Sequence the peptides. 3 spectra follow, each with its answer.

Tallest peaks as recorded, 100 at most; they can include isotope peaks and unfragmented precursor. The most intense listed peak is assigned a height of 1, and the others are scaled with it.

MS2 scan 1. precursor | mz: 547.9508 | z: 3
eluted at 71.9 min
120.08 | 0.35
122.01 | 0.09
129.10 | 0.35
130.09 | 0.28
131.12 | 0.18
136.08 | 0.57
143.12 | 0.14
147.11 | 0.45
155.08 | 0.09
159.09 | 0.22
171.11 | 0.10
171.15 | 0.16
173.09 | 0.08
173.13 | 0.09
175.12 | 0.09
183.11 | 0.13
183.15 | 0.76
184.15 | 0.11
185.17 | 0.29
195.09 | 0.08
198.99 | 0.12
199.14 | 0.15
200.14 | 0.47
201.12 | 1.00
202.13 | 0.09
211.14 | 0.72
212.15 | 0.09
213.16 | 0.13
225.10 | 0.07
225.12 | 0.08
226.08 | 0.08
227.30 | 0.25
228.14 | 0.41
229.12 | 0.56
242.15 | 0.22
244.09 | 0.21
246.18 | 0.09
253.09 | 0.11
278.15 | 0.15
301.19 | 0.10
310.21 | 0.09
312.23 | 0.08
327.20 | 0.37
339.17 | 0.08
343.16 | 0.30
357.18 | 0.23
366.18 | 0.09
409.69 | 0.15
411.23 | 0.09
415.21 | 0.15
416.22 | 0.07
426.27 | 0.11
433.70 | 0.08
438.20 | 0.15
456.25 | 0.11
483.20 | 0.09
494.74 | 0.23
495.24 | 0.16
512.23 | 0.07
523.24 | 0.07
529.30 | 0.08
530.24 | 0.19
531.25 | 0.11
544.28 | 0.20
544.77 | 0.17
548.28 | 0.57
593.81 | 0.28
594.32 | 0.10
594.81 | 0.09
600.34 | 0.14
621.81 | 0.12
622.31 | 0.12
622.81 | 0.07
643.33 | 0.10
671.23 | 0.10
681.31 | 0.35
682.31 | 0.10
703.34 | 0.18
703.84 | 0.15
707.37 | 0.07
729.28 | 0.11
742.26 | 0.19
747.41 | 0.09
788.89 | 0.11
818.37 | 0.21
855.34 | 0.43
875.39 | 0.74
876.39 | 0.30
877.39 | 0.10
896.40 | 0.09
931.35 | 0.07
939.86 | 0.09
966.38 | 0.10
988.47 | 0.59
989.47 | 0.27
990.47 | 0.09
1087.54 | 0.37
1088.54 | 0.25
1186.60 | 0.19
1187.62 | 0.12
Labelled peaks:
129.10	y1-H2O+
130.09	y1-NH3+
147.11	y1+
201.12	a2+
202.13	a2+ isotope
228.14	int(GGI)
229.12	b2+
312.23	int(IVV)
327.20	int(NIV)
339.17	int(ENI-H2O)
343.16	b3+
357.18	int(ENI)
409.69	y8++
426.27	int(NIVV)
438.20	y9++
456.25	b4+
494.74	y10++
495.24	y10++ isotope
523.24	y5+
544.28	y11++
544.77	y11++ isotope
593.81	y12++
594.32	y12++ isotope
681.31	y7+
682.31	y7+ isotope
707.37	y14++
818.37	y8+
875.39	y9+
876.39	y9+ isotope
877.39	y9+ 2nd isotope
988.47	y10+
989.47	y10+ isotope
990.47	y10+ 2nd isotope
1087.54	y11+
1088.54	y11+ isotope
1186.60	y12+
1187.62	y12+ isotope
Best hit: VENIVVIGHSAC[+45.9877]GGIK [firm]
Formula: C70H120N20O21S2 | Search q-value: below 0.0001 | Neutral mass: 1640.831 Da | Order not fixed by the main ion series: V1-E2, S10-A11, C12-I15

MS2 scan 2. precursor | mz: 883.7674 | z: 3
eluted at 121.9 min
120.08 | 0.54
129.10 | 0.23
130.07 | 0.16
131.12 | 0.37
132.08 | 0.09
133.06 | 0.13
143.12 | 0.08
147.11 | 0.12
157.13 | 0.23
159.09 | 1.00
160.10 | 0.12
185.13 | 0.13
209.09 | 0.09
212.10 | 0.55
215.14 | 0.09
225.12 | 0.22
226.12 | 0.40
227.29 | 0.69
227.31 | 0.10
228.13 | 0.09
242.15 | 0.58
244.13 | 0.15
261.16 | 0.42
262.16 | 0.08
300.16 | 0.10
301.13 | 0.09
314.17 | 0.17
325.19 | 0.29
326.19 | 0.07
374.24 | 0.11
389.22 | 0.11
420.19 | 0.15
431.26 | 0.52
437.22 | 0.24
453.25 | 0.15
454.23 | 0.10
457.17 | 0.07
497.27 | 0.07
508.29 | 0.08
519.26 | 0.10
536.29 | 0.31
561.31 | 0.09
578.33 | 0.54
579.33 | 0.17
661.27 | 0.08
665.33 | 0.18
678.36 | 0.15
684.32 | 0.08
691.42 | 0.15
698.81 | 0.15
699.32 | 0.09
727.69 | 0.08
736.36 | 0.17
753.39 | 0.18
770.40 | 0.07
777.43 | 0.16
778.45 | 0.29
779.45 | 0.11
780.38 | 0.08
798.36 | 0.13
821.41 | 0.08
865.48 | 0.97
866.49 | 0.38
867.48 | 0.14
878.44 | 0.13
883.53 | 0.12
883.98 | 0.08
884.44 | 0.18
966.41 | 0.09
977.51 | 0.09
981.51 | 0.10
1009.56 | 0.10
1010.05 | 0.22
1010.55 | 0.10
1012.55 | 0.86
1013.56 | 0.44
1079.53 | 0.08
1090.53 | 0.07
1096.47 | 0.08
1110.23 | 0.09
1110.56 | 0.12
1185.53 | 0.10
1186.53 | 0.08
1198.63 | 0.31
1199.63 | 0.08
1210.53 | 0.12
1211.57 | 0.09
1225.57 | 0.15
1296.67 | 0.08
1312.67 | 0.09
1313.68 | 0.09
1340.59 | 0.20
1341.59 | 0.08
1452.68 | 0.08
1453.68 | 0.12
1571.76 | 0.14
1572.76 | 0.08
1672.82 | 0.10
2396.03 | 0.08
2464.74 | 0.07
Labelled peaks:
120.08	immonium F
129.10	y1-H2O+
147.11	y1+
159.09	immonium W
160.10	immonium W isotope
212.10	int(PN)
225.12	b2-NH3+
226.12	int(QP)
228.13	int(QV)
242.15	b2+
244.13	y2-NH3+
261.16	y2+
262.16	y2+ isotope
300.16	int(VEA)
301.13	int(NW)
325.19	int(PQV)
374.24	y3+
431.26	y4+
437.22	int(QPNP)
453.25	b4+
454.23	int(PQVE)
536.29	int(PNPQV)
561.31	y5-NH3+
578.33	y5+
579.33	y5+ isotope
665.33	int(PNPQVE)
678.36	b6+
691.42	y6+
777.43	b7+
778.45	y7+
779.45	y7+ isotope
865.48	y8+
866.49	y8+ isotope
867.48	y8+ 2nd isotope
977.51	b9+
1012.55	y9+
1013.56	y9+ isotope
1090.53	y20-NH3++
1198.63	y10+
1199.63	y10+ isotope
1312.67	y11+
1313.68	y11+ isotope
1571.76	y14+
1572.76	y14+ isotope
Best hit: IQPNPQVEATGDSNWFSSIFGLNK [firm]
Formula: C119H177N31O38 | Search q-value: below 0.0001 | Neutral mass: 2648.280 Da | Order not fixed by the main ion series: I1-Q2, P3-N4, P5-Q6, E8-A9, G11-S13

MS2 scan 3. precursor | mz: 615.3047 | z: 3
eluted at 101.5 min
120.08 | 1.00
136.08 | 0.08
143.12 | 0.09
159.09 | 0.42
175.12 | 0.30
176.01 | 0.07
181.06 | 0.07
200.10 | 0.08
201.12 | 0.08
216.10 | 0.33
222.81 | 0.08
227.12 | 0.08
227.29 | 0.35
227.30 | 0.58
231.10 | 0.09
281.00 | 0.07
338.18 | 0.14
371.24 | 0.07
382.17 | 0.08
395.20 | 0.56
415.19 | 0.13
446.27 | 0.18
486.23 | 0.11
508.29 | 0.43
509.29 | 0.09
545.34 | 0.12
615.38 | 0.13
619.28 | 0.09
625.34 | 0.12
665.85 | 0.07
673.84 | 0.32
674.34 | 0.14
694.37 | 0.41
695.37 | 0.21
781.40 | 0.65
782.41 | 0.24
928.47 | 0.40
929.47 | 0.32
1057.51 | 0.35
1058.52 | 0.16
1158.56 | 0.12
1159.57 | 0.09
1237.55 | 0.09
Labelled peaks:
120.08	immonium F
136.08	immonium Y
159.09	immonium W
175.12	y1+
200.10	int(QA)
201.12	int(SL)
216.10	b2+
231.10	int(TE)
338.18	y2+
395.20	y3+
415.19	b4+
486.23	b5+
508.29	y4+
509.29	y4+ isotope
694.37	y5+
695.37	y5+ isotope
781.40	y6+
782.41	y6+ isotope
928.47	y7+
929.47	y7+ isotope
1057.51	y8+
1058.52	y8+ isotope
1158.56	y9+
1159.57	y9+ isotope
Best hit: SQQAASLTEFSWLGYR [firm]
Formula: C83H122N22O26 | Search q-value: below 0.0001 | Neutral mass: 1842.892 Da | Order not fixed by the main ion series: S1-Q2, Q3-A4, S6-L7

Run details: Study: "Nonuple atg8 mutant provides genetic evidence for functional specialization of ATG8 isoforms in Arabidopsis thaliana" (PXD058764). The sample was sourced from Arabidopsis thaliana. Conditions of this sample: strain: Col-0; material: seedlings, 7-day-old; extract: streptavidin pull-down of biotinylated proteins, on-bead trypsin digest. The peptides result from digestion with trypsin. These are HCD spectra acquired on Orbitrap Exploris 480.